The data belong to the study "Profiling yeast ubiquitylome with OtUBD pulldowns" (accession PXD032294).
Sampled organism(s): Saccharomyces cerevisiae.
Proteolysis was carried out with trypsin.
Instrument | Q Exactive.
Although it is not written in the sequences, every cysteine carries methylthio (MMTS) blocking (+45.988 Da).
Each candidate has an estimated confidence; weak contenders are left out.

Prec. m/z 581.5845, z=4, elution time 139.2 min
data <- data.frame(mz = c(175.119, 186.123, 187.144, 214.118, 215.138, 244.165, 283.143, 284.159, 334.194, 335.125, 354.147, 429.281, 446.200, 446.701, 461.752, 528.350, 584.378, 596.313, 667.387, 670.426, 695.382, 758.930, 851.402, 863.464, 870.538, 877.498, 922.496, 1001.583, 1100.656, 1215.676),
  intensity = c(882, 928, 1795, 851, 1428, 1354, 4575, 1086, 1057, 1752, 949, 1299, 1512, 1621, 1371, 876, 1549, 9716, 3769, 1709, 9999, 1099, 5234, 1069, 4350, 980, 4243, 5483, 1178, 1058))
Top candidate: LRDPNVISTINVMSLAAVGKPK (confidence 0.90)
Elemental formula: C102H179N29O30S; Bond coverage: 9 of 21; Protein match: L-2-aminoadipate reductase (LYS2, P07702); Measured neutral mass: 2322.309 Da
Labelled peaks: {"244.165": "y2", "429.281": "y4", "528.350": "y5", "670.426": "y7", "870.538": "y9", "1001.583": "y10", "1100.656": "y11", "596.313": "b5", "695.382": "b6", "667.387": "a6", "186.123": "internal GK", "187.144": "internal TI-CO", "214.118": "internal NV", "215.138": "internal TI"}